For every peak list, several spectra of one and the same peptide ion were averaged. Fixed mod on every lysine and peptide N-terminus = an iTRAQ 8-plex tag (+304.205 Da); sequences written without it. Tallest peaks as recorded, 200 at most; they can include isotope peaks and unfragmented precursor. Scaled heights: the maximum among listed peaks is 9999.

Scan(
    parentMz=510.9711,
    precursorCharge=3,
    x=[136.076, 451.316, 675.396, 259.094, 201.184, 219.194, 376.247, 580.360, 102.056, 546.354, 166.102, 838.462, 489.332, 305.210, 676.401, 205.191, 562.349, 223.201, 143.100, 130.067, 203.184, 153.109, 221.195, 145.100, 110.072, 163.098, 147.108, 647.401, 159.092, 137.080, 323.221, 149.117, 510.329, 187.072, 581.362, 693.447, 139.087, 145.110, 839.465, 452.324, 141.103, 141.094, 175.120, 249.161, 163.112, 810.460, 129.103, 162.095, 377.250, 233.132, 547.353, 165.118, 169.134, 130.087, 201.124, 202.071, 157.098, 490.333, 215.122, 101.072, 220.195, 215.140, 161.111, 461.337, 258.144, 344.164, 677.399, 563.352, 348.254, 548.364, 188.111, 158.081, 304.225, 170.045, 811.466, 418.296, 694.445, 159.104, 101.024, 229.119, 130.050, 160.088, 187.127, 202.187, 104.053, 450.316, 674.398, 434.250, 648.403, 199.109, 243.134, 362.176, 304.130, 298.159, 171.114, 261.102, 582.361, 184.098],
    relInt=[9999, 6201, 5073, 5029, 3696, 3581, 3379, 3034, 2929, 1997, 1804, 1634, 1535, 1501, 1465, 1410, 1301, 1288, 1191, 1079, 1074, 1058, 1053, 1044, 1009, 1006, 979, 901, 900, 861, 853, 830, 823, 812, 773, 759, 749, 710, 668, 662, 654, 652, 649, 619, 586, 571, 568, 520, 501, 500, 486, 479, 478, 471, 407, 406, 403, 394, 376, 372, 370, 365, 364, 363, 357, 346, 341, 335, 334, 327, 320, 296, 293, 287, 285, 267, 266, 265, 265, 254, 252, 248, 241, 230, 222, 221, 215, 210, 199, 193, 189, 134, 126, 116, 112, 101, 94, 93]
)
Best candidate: ALGEYLEK (99%)
Modified residues: only the fixed ones
Intensity explained: 53%
Cleavages seen: 7 of 7
Protein match: Probable GTP-binding protein EngB (engB, P0A6P7)
Residues whose order the peaks leave open: none
Explained peaks: immonium Y (136.076), y1 (451.316), b4 (675.396), b1 (376.247), y2 (580.360), immonium E (102.056), b3 (546.354), b5 (838.462), b2 (489.332), tag ion (305.210), b4 M+1 (676.401), y2-18 (562.349), a4 (647.401), immonium Y M+1 (137.080), GE internal (187.072), y2 M+1 (581.362), y3 (693.447), b5 M+1 (839.465), y1 M+1 (452.324), a5 (810.460), b1 M+1 (377.250), b3 M+1 (547.353), b2 M+1 (490.333), LE-28 internal (215.140), a2 (461.337), b4 M+2 (677.399), y2-18 M+1 (563.352), a1 (348.254), b3 M+2 (548.364), a5 M+1 (811.466), y3 M+1 (694.445), a4 M+1 (648.403), LE internal (243.134), LG internal (171.114), y2 M+2 (582.361)

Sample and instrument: Biological source: Escherichia coli. Fragmentation mode: HCD.